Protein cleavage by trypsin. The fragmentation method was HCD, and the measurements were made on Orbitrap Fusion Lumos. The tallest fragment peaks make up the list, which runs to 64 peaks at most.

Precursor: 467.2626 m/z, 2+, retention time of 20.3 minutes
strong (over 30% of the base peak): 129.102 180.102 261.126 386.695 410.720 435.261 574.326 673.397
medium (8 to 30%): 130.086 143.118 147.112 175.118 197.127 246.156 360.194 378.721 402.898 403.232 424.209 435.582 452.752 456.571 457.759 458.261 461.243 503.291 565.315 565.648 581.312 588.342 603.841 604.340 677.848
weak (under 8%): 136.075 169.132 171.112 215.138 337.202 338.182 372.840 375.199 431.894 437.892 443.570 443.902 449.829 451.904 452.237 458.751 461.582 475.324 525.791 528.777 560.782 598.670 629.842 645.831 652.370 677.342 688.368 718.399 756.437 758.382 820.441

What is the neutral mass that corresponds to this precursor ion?
In daltons, 932.511, from (m/z − 1.00728) × 2.

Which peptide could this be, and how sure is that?
- LM(ox)VAKEAR	very high, 99%

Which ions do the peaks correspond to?
* 175.118 = y1
* 197.127 = b2-CH4SO
* 246.156 = y2
* 261.126 = b2
* 337.202 = y6++
* 360.194 = b3
* 375.199 = y3
* 378.721 = y7-CH4SO++
* 410.720 = y7++
* 435.261 = prec-CH4SO++
* 458.261 = prec-H2O++
* 458.751 = prec-NH3++
* 503.291 = y4
* 574.326 = y5
* 673.397 = y6
* 688.368 = b6
* 756.437 = y7-CH4SO

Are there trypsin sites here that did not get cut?
1 altogether: after K5.

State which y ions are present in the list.
y1, y2, y3, y4, y5, y6 and y7.

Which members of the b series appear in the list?
b2, b3 and b6.

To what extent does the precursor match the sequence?
Calculated m/z 467.2629 implies an error of -0.7 ppm.